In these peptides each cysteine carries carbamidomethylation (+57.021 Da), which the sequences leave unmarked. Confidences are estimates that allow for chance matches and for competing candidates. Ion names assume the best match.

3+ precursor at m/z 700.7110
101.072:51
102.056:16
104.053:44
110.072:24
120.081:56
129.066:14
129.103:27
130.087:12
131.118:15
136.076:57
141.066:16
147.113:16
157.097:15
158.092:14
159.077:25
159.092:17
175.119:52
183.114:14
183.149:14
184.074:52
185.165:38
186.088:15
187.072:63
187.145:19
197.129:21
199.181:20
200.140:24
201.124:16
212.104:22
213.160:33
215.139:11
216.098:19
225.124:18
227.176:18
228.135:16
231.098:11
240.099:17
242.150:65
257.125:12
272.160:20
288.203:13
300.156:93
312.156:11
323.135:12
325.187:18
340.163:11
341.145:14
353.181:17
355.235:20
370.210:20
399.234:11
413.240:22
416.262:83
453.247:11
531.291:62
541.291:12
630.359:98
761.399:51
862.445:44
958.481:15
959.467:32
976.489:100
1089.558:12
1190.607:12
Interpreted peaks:
| m/z | ion |
|---|---|
| 175.119 | y1+ |
| 288.203 | y2+ |
| 416.262 | y3+ |
| 531.291 | y4+ |
| 630.359 | y5+ |
| 761.399 | y6+ |
| 862.445 | y7+ |
| 976.489 | y8+ |
| 187.072 | b2+ |
| 300.156 | b3+ |
| 413.240 | b4+ |
| 158.092 | y1-NH3+ |
| 399.234 | y3-NH3+ |
| 958.481 | y8-H2O+ |
| 959.467 | y8-NH3+ |
| 159.077 | a2+ |
| 272.160 | a3+ |
| 187.145 | int. TI-CO |
| 197.129 | int. TI-H2O |
| 199.181 | int. IL-CO |
| 200.140 | int. IN-CO |
| 215.139 | int. TI |
| 216.098 | int. NT |
| 227.176 | int. IL |
| 228.135 | int. IN |
| 242.150 | int. LQ |
| 257.125 | int. QQ |
| 355.235 | int. ILQ |
| 370.210 | int. QLQ |
| 101.072 | immonium Q |
| 102.056 | immonium E |
| 104.053 | immonium M |
Likeliest peptide: GEILQLQQTINTMVDQLR
Est. probability: 99%
Formula: C89H154N26O30S
Theoretical neutral mass: 2099.1045 Da
Precursor error: +3.2 ppm
Matched intensity: 64%
Organism: Neurospora crassa
Observed mass: 2099.111 Da
Residues whose order the peaks leave open: G1-E2, Q5-I10

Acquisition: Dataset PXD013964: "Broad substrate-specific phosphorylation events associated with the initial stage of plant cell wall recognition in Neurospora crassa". Derived from Neurospora crassa. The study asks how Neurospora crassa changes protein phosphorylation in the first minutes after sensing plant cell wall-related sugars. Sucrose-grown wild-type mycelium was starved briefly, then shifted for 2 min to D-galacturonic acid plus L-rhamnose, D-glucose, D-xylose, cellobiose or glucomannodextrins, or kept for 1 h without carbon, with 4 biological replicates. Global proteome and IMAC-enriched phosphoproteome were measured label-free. Recorded for this sample: strain: FGSC 2489; genotype: wild type; medium: Vogel's salts, pre-grown on 2% sucrose; treatment: D-galacturonic acid + L-rhamnose; dose: 1 mM each; time: 2 minute. The enzyme used for digestion was trypsin. Measured on Q Exactive.